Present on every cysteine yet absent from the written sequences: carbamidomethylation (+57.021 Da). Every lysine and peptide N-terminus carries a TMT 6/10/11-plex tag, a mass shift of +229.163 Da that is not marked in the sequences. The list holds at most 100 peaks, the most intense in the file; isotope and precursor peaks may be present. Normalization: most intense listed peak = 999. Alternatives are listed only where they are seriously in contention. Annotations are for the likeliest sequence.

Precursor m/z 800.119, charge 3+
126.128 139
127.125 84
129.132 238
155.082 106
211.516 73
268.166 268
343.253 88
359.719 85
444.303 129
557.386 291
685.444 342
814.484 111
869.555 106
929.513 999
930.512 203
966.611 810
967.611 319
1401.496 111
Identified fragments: 869.555 -> y8, 966.611 -> y9, 343.253 -> b1, 444.303 -> b2, 557.386 -> b3, 685.444 -> b4, 814.484 -> b5, 929.513 -> b6, 155.082 -> internal PG, 268.166 -> internal PGL, 126.128 -> reporter, 127.125 -> reporter, 129.132 -> reporter, 930.512 -> b6 M+1, 967.611 -> y9 M+1
ID: LTLQEDLTSMAPGLIIQAVR [0.90]
Modifications: only the fixed ones
Elemental formula: C103[13C]4H185N26[15N]O32S
Share of listed intensity explained: 94%
Taxon: Danio rerio
Order not shown by the fragments: L7-A11, G13-R20

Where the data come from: The sample analysed here came from Danio rerio. The sample: material: testis; time: 21 days exposure. Enzyme: trypsin. Tandem mass spectra were obtained on Q Exactive.